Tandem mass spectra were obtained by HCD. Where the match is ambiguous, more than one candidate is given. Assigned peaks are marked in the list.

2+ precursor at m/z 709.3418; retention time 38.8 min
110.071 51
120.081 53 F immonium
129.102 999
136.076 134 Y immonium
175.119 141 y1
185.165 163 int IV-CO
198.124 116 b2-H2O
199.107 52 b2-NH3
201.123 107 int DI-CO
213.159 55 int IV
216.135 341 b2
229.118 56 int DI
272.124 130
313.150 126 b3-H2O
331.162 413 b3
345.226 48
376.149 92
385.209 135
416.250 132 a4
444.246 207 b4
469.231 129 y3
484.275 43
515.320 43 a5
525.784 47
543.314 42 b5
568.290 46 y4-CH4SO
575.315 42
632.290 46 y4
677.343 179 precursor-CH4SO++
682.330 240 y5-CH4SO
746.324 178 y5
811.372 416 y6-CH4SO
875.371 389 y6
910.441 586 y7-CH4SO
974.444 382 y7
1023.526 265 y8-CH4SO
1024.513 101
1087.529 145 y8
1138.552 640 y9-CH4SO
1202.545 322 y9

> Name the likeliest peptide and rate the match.
SKDIVENYFM[+15.9949]R
Confidence: very high, 99%
Close rivals: none found

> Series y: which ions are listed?
y1, y3, y4, y5, y6, y7, y8 and y9.

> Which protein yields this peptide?
Transcription intermediary factor 1-beta (TRIM28, Q13263), residues 126 to 136.

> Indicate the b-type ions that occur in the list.
b2, b3, b4 and b5.